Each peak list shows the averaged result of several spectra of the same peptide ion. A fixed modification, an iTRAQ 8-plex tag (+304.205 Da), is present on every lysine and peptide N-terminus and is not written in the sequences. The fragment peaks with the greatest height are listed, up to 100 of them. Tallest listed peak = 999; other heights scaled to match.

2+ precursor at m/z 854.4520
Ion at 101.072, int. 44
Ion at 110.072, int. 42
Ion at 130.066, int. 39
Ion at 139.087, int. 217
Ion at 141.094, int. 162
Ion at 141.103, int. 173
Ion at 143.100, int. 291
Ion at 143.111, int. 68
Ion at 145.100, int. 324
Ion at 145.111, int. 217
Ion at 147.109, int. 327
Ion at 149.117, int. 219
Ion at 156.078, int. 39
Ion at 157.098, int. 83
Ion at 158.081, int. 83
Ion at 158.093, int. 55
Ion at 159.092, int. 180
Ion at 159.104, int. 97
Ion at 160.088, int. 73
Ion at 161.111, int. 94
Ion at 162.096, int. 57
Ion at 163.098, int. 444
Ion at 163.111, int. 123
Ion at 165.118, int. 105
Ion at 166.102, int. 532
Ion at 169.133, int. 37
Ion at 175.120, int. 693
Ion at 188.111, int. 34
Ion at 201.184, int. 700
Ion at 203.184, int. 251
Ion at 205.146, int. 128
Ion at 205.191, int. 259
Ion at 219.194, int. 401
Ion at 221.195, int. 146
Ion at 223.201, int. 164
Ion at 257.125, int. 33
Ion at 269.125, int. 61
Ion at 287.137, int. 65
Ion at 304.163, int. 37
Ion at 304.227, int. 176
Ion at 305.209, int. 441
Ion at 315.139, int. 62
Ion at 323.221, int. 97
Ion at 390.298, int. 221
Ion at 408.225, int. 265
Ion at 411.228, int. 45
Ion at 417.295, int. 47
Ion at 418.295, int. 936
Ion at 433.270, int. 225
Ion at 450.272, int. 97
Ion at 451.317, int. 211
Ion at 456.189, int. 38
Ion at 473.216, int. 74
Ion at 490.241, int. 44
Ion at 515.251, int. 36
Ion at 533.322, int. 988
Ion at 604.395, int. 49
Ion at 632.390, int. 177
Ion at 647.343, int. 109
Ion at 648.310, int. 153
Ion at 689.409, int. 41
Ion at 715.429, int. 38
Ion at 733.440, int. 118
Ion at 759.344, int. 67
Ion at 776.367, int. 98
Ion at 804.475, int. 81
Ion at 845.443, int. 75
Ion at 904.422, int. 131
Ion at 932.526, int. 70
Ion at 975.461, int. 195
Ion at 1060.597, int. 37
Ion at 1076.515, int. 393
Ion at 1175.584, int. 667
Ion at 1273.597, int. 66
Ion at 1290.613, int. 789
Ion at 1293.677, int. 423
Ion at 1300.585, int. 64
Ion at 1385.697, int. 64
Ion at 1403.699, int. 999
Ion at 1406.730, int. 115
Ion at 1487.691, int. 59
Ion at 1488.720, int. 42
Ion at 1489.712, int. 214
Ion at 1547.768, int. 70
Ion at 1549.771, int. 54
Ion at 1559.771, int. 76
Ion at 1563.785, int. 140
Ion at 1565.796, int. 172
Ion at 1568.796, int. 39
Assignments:
mz,ion
175.120,y1 +R
304.163,y2 +E
490.241,y3 +W
648.310,y5 +GT
776.367,y6 +Q
904.422,y7 +Q
975.461,y8 +A
1076.515,y9 +T
1175.584,y10 +V
1290.613,y11 +D
418.295,b1 +I
533.322,b2 +D
632.390,b3 +V
733.440,b4 +T
804.475,b5 +A
932.526,b6 +Q
1060.597,b7 +Q
158.093,y1-NH3
287.137,y2-NH3
473.216,y3-NH3
759.344,y6-NH3
1273.597,y11-NH3
715.429,b4-H2O
390.298,a1
604.395,a3
845.443,parent-H2O^2
101.072,imm(Q)
159.092,imm(W)
305.209,intact tag
Rank 1: IDVTAQQGTWER [99%]
Mods: only the fixed ones | Elemental formula: C67[13C]7H118N21[15N]O24 | Share of listed intensity explained: 41% | Cleavages seen: 10 of 11 | Protein: Cell division protein FtsP (ftsP, P26648) | Location: 374-385 | Taxon: Escherichia coli

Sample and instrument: This sample is of Escherichia coli origin. These are HCD spectra.